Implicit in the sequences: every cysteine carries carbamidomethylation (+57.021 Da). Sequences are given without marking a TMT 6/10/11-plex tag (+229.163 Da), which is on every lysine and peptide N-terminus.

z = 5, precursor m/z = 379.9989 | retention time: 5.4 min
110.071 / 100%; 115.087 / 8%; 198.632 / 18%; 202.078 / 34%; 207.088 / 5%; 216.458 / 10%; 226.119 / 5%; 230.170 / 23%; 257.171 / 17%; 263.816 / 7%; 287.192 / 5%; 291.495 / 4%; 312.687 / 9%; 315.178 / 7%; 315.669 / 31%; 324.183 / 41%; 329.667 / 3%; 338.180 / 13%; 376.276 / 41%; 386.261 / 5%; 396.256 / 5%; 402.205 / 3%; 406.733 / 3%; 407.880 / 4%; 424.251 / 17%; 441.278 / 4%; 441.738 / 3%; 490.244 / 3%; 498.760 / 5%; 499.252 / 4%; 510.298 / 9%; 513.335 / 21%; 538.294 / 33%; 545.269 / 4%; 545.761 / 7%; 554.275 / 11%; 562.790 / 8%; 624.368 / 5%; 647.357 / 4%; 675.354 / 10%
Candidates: {"GHNHPQN(-nh3)SGNQHK": "very weak", "GHNHPQNSGN(-nh3)QHK": "very weak", "GHNHPQNSGNQ(-nh3)HK": "very weak"}
Precursor neutral mass: 1894.958 Da
Identified fragments (first sequence): 110.071: Imm-H | 226.119: int. PQ | 230.170: tag ion | 257.171: y2^2+ | 287.192: b1 | 312.687: y3-NH3^2+ | 329.667: b4-NH3^2+ | 338.180: b4^2+ | 376.276: y1 | 396.256: a2 | 406.733: y5^2+ | 407.880: y9^3+ | 424.251: b2 | 490.244: b7-H2O^2+ | 498.760: y7^2+ | 510.298: a3 | 513.335: y2 | 538.294: b3 | 554.275: y8-NH3^2+ | 562.790: y8^2+ | 624.368: y3-NH3 | 647.357: a4 | 675.354: b4

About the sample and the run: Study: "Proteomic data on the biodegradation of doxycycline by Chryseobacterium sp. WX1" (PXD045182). The biological source of the sample is Chryseobacterium sp. P567. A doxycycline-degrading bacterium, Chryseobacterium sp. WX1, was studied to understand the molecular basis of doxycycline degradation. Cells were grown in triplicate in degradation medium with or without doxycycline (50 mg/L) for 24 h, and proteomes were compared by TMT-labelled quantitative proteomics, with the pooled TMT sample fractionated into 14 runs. Sample details: strain: WX1; material: cells; time: 24 h; medium: doxycycline degradation medium. The digest was prepared with trypsin. MS instrument: Orbitrap Exploris 480 | fragmentation: HCD.